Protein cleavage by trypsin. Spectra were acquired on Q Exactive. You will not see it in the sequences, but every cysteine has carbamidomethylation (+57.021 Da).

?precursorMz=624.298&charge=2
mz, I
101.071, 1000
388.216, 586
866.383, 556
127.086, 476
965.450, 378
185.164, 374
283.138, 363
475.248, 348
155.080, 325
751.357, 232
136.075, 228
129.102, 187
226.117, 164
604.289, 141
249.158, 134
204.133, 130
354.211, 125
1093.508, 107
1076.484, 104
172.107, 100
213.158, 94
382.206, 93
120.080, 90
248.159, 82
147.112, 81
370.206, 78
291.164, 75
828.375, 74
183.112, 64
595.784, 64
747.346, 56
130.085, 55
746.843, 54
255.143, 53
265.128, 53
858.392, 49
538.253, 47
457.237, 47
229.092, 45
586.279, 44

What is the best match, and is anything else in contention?
GPQVDFESPSGK
Match confidence: very high
Other possibilities: none

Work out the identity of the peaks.
imm(Q): 101.071
imm(F): 120.080
a2: 127.086
y1-H2O: 129.102
y1-NH3: 130.085
y1: 147.112
b2: 155.080
y2: 204.133
PQ internal: 226.117
a3: 255.143
b3-H2O: 265.128
b3: 283.138
y3: 291.164
a4: 354.211
y4-H2O: 370.206
b4: 382.206
y4: 388.216
y5-H2O: 457.237
y5: 475.248
y10-H2O++: 538.253
y6-H2O: 586.279
y11++: 595.784
y6: 604.289
y7: 751.357
y8: 866.383
y9: 965.450
y10-NH3: 1076.484
y10: 1093.508

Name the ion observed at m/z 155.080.
For m/z 155.080, the assignment is b2: the first 2 residues (GP), charge 1+.

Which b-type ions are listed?
b2, b3 and b4.

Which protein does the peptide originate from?
AHNAK nucleoprotein (AHNAK, A0A671VWS5), residues 5436 to 5447.

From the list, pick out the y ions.
y1, y2, y3, y4, y5, y6, y7, y8, y9, y10 and y11.